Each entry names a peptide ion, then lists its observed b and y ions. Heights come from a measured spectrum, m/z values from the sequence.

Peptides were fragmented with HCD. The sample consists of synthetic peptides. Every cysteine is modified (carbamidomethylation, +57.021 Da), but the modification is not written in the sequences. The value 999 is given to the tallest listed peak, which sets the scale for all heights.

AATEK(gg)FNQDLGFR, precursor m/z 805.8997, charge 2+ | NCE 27
"143.081","40"(b2) "175.119","110"(y1) "244.129","70"(b3) "322.187","80"(y2) "379.209","340"(y3) "492.293","240"(y4) "607.320","190"(y5) "615.310","190"(b5)
"619.817","260"(y9(2+)) "684.339","100"(y10(2+)) "734.863","330"(y11(2+)) "735.378","360"(y6) "762.378","150"(b6) "770.381","110"(y12(2+)) "849.421","509"(y7) "996.490","999"(y8)
"1119.506","60"(b9) "1232.591","70"(b10) "1238.628","260"(y9) "1367.670","110"(y10) "1468.718","50"(y11)

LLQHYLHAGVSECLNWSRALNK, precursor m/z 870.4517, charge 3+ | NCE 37
"147.113","230"(y1) "227.175","320"(b2) "261.156","310"(y2) "355.234","170"(b3) "374.240","140"(y3) "453.253","250"(b7(2+)) "492.293","210"(b4) "517.283","529"(b9(2+))
"655.356","579"(b5) "674.854","160"(b12(2+)) "688.410","539"(y6) "768.440","450"(b6) "874.489","280"(y7) "905.499","120"(b7) "921.457","250"(y16(2+)) "976.536","150"(b8)
"977.999","120"(y17(2+)) "988.532","999"(y8) "1101.616","310"(y9) "1261.647","509"(y10) "1348.701","170"(b12) "1390.690","250"(y11) "1477.722","410"(y12) "1633.812","360"(y14)
"1704.849","260"(y15)

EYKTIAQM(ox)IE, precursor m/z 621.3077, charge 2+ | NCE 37
"148.060","999"(y1) "261.145","791"(y2) "293.113","114"(b2) "353.692","62"(b6(2+)) "408.180","416"(y3) "417.721","94"(b7(2+)) "421.208","208"(b3) "491.239","62"(b8(2+))
"522.256","427"(b4) "635.340","291"(b5) "706.377","427"(b6) "834.436","500"(b7) "949.502","52"(y8) "981.471","146"(b8)

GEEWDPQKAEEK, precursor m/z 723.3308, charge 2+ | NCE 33
"147.113","180"(y1) "187.071","669"(b2) "276.155","210"(y2) "316.114","310"(b3) "405.198","50"(y3) "415.224","200"(y7(2+)) "472.738","30"(y8(2+)) "476.235","200"(y4)
"502.193","60"(b4) "565.777","100"(y9(2+)) "604.330","150"(y5) "617.220","100"(b5) "630.299","110"(y10(2+)) "694.820","10"(y11(2+)) "732.389","40"(y6) "829.441","999"(y7)
"842.332","20"(b7) "944.468","270"(y8) "1041.464","40"(b9) "1130.548","120"(y9) "1170.506","80"(b10) "1259.590","40"(y10) "1299.549","30"(b11)

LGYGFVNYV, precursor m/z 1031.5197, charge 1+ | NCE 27
"281.150","220"(y2) "334.176","55"(b3) "391.198","165"(b4) "395.193","241"(y3) "494.261","209"(y4) "538.266","680"(b5) "637.334","999"(b6) "641.329","99"(y5)
"698.351","77"(y6) "751.377","582"(b7) "861.414","187"(y7) "914.441","977"(b8) "918.436","88"(y8)

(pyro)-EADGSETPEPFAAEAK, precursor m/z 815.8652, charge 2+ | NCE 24
"147.113","30"(y1) "183.076","20"(b2) "218.150","70"(y2) "298.103","20"(b3) "347.193","50"(y3) "355.125","120"(b4) "418.230","90"(y4) "442.157","130"(b5)
"480.245","30"(y9(2+)) "489.267","50"(y5) "530.769","50"(y10(2+)) "571.199","50"(b6) "672.247","270"(b7) "733.388","250"(y7) "862.430","20"(y8) "898.342","20"(b9)
"959.483","999"(y9) "1060.531","290"(y10) "1189.573","70"(y11)